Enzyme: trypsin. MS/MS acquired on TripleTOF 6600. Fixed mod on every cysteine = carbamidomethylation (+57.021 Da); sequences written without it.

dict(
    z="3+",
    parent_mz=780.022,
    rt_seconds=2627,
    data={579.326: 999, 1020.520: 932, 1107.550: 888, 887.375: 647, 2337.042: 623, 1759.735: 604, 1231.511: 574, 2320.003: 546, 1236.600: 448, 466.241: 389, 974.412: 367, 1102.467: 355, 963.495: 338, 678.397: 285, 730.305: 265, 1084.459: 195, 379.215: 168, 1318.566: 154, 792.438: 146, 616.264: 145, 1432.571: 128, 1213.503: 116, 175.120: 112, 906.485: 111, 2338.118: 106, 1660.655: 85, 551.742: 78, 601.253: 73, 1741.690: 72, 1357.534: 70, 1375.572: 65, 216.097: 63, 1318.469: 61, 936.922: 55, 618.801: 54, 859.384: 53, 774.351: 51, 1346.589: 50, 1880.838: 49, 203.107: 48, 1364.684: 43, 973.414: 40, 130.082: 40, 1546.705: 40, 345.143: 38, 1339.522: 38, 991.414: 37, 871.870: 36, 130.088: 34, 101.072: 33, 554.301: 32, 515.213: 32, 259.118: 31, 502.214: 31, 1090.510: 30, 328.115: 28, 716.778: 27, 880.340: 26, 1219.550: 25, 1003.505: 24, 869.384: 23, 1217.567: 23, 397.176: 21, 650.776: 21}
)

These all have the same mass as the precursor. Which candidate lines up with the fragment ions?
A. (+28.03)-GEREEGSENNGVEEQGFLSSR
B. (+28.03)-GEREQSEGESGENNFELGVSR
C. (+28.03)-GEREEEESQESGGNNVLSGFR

C, sequence (+28.03)-GEREEEESQESGGNNVLSGFR. Matched ions (b and y): 1 for A, 1 for B and 23 for C.

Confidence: 90%
Fragment ions:
101.072 → Q immonium
175.120 → y1
216.097 → int. SQ
345.143 → int. ESQ
379.215 → y3
466.241 → y4
551.742 → b9²⁺
579.326 → y5
616.264 → b10²⁺
618.801 → y12²⁺
650.776 → b11-H2O²⁺
678.397 → y6
774.351 → precursor-NH3³⁺
792.438 → y7
859.384 → a7
871.870 → b16-NH3²⁺
887.375 → b7
906.485 → y8
936.922 → b17²⁺
963.495 → y9
974.412 → b8
1003.505 → y10-NH3
1020.520 → y10
1084.459 → b9-H2O
1090.510 → y11-NH3
1102.467 → b9
1107.550 → y11
1213.503 → b10-H2O
1219.550 → y12-NH3
1231.511 → b10
1236.600 → y12
1357.534 → b12-H2O
1375.572 → b12
1432.571 → b13
1660.655 → b15
1759.735 → b16